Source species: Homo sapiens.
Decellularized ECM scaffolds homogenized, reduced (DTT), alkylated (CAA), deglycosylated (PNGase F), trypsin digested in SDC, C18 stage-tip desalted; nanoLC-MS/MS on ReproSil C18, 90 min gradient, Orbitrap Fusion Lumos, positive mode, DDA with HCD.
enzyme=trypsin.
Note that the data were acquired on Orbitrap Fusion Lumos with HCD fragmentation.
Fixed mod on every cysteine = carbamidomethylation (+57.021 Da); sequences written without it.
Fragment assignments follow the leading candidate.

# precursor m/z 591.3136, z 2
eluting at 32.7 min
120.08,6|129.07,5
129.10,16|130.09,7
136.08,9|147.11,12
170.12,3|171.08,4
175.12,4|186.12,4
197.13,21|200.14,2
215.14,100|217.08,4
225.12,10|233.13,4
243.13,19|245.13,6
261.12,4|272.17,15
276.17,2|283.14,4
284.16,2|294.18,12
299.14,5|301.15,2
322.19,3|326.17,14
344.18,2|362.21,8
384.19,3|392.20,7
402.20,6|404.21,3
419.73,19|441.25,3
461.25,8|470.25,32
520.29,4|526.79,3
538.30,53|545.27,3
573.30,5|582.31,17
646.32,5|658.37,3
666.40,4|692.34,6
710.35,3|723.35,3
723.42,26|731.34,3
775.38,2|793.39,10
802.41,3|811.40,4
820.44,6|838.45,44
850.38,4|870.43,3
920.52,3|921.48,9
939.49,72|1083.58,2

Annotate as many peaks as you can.
immonium F	120.08
y1-H2O	129.10
y1-NH3	130.09
y1	147.11
internal GK	186.12
a2	215.14
internal TN[Deamidated]	217.08
b2-H2O	225.12
b2	243.13
internal PF	245.13
y2-H2O	276.17
y2	294.18
internal N[Deamidated]GK	301.15
b3-H2O	326.17
b3	344.18
y6++	362.21
internal PFF	392.20
internal TN[Deamidated]GK	402.20
y7++	419.73
y3	441.25
y8-H2O++	461.25
y8++	470.25
y4-H2O	520.29
y9++	526.79
y4	538.30
parent-H2O++	582.31
y5	666.40
y6	723.42
y7	838.45
b8-H2O	870.43
y8-H2O	921.48
y8	939.49

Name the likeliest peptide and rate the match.
EITN[Deamidated]GKPFFK
Confidence: very strong, 99%

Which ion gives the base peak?
m/z 215.14 is labelled a2, which refers to the first 2 residues (EI), charge 1+, minus CO.

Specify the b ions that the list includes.
b2 and b3.